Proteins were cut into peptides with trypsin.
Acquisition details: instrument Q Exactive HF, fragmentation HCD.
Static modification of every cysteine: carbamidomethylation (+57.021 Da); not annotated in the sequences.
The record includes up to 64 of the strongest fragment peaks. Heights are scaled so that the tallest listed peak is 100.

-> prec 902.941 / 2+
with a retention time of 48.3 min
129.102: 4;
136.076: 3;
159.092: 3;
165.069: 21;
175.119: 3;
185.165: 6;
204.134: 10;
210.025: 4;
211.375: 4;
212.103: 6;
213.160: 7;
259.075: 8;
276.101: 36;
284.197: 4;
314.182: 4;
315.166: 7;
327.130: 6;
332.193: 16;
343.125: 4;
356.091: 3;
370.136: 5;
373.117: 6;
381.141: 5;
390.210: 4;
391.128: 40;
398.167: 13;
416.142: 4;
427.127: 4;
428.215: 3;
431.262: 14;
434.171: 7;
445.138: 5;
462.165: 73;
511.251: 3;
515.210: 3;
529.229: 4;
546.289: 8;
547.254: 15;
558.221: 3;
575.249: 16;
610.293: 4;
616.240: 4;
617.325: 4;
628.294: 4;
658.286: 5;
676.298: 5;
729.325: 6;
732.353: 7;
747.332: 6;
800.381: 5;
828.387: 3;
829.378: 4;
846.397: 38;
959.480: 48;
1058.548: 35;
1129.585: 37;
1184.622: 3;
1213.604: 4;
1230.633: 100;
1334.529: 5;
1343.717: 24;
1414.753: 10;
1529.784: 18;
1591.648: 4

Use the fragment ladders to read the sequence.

A precursor at m/z 902.941 with charge 2+ means a neutral mass of 1803.867 Da.

y series, C-terminal residue first, counted from water plus a proton (19.018):
y2 204.134: +185.116 = possibly G + K
y3 332.193: +128.059 = Q
y4 431.262: +99.069 = V
y5 546.289: +115.027 = D
y6 617.325: +71.036 = A
y7 732.353: +115.028 = tentatively D
y ion 1058.548: +326.195 = a gap, left open
y ion 1129.585: +71.037 = A
y ion 1230.633: +101.048 = T
y ion 1343.717: +113.084 = L/I
y ion 1414.753: +71.036 = A
y ion 1529.784: +115.031 = D
Step from the last y ion to MH+: 275.09 = possibly M(+15.99) + Q

b fragments, read from the N-terminus, starting with one proton (1.007):
b2 276.101: +275.094 = possibly M(+15.99) + Q
b3 391.128: +115.027 = D
b4 462.165: +71.037 = A
b5 575.249: +113.084 = L/I
b6 676.298: +101.049 = T
b7 747.332: +71.034 = A
b8 846.397: +99.065 = V
b9 959.480: +113.083 = L/I

Given the precursor mass, the b ion at 959.480 and the y ion at 732.353 break bonds that are 114.05 apart: N

Reading, N- to C-terminus: (275.094 Da)DALTAVLN(115.028 Da)ADVQ(185.116 Da) (unresolved stretches are given as masses). L stands for leucine or isoleucine, which have the same mass.

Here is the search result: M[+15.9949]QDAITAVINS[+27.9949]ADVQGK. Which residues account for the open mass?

M[+15.9949]Q weighs 275.094, for the gap of 275.094.
S[+27.9949] weighs 115.027, for the gap of 115.028.
GK weighs 185.116, for the gap of 185.116.
Total: 1803.867 Da calculated, 1803.867 Da from the precursor.

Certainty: 90%
Fragment matches:
| m/z | ion |
|---|---|
| 129.102 | y(1)-H2O |
| 185.165 | internal VI-CO |
| 204.134 | y(2) |
| 212.103 | b(2)-CH4SO |
| 213.160 | internal VI |
| 259.075 | b(2)-NH3 |
| 276.101 | b(2) |
| 284.197 | internal AVI |
| 314.182 | y(3)-H2O |
| 315.166 | y(3)-NH3 |
| 327.130 | b(3)-CH4SO |
| 332.193 | y(3) |
| 373.117 | b(3)-H2O |
| 391.128 | b(3) |
| 398.167 | b(4)-CH4SO |
| 416.142 | internal NS[+27.9949]AD |
| 428.215 | internal QDAI |
| 431.262 | y(4) |
| 434.171 | a(4) |
| 445.138 | b(4)-NH3 |
| 462.165 | b(4) |
| 511.251 | b(5)-CH4SO |
| 546.289 | y(5) |
| 547.254 | a(5) |
| 558.221 | b(5)-NH3 |
| 575.249 | b(5) |
| 617.325 | y(6) |
| 658.286 | b(6)-H2O |
| 676.298 | b(6) |
| 729.325 | b(7)-H2O |
| 732.353 | y(7) |
| 747.332 | b(7) |
| 828.387 | b(8)-H2O |
| 829.378 | b(8)-NH3 |
| 846.397 | b(8) |
| 959.480 | b(9) |
| 1058.548 | y(10) |
| 1129.585 | y(11) |
| 1213.604 | y(12)-NH3 |
| 1230.633 | y(12) |
| 1343.717 | y(13) |
| 1414.753 | y(14) |
| 1529.784 | y(15) |